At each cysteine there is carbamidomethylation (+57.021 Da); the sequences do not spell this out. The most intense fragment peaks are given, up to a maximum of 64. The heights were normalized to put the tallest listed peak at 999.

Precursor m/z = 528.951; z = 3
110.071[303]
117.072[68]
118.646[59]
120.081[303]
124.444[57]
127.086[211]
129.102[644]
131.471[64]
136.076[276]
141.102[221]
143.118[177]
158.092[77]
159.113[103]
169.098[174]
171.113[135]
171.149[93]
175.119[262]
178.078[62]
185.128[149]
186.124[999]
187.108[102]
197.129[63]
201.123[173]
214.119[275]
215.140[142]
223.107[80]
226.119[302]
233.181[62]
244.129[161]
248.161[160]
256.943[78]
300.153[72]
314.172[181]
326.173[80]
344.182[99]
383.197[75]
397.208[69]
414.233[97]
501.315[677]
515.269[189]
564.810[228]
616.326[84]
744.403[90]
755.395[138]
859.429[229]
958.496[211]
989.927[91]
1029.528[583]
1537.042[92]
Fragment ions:
y1 +R 175.119
y4 +PKT 501.315
y6 +QD 744.403
y7 +D 859.429
y8 +V 958.496
y9 +A 1029.528
y9(2+) 515.269
y10(2+) +V 564.810
b2 +NV 214.119
y1-NH3 158.092
a2 186.124
int(VA-CO) 143.118
int(SV-CO) 159.113
int(SV-H2O) 169.098
int(VA) 171.113
int(SV) 187.108
int(VGS-H2O) 226.119
int(VGS) 244.129
Candidates:
#1 NVGSVVAVDQDPKTR 99%
Molecular formula: C66H113N21O24 | Theoretical neutral mass: 1583.8267 Da | Intensity explained: 53% | Bonds covered: 8 of 14 | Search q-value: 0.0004 | Measured neutral mass: 1583.831 Da | Residues the ladder does not order: N1-V2, G3-V5, Q10-D11, P12-T14

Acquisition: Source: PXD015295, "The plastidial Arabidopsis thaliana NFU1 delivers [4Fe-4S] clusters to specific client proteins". Organism: Arabidopsis thaliana. The study examines which chloroplast iron-sulfur proteins receive [4Fe-4S] clusters from the Arabidopsis transfer protein NFU1. Sample conditions: material: seedlings; time: 14 days; extract: anti-GFP co-immunoprecipitate. The peptides result from digestion with trypsin. Source instrument: Q Exactive. The software merged each recognised isotope cluster into one peak at charge 1.